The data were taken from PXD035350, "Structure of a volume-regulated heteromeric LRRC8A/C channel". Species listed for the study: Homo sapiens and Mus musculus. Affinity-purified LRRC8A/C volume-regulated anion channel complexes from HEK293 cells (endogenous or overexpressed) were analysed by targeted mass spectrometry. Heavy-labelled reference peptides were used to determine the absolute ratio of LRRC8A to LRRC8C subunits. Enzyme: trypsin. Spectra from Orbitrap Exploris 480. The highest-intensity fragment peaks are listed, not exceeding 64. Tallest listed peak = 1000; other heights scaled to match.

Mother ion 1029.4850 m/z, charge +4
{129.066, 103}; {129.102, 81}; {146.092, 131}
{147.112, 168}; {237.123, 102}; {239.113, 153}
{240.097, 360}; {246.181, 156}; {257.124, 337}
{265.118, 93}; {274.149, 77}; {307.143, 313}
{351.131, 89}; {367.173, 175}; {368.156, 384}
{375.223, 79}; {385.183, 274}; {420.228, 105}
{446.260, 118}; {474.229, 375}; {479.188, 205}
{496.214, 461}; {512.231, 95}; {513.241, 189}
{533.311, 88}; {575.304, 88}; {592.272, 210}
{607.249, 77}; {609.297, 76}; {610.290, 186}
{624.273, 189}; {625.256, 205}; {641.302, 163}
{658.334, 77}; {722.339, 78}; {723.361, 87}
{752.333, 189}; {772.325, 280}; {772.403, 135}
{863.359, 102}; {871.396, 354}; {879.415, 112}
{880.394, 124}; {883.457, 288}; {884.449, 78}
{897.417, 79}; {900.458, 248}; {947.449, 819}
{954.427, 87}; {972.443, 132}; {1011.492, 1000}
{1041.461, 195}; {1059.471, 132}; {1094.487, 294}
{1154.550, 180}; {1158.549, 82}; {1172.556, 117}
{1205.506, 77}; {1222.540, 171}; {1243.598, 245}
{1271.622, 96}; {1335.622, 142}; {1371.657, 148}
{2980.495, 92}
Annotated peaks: y1-H2O = 129.10; y1 = 147.11; b4-NH3^2 = 240.10; y2 = 246.18; internal QQ = 257.12; b3 = 367.17; y3 = 375.22; internal QQQ = 385.18; y4 = 446.26; y8^2 = 474.23; b4-NH3 = 479.19; b4 = 496.21; internal QQQQ = 513.24; y5 = 575.30; b5-H2O = 607.25; b5 = 625.26; y6 = 722.34; b6 = 772.33; b7 = 871.40; y8-CH4SO = 883.46; y8 = 947.45; b8-H2O = 954.43; b8 = 972.44; b9-H2O = 1041.46; b9 = 1059.47; y9 = 1094.49; b10-H2O = 1154.55; y10-CH4SO = 1158.55; b10 = 1172.56; y10-NH3 = 1205.51; y10 = 1222.54; b11 = 1243.60; y11-CH4SO = 1271.62; y11 = 1335.62; b12 = 1371.66
Peptide candidates:
#1 TQHEEFVTSLAQQQQQQQQQQQQLQM(ox)PQM(ox)EAEVK (99%)
Molecular formula: C170H272N52O63S2
Mass error: -0.3 ppm
Explained intensity: 60%
Backbone bonds with an ion: 20 of 33
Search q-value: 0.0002
From protein: Calcium homeostasis endoplasmic reticulum protein (CHERP, Q8IWX8)
Position in protein: 319-352
Stretches of unproven order: T1-H3, P27-Q28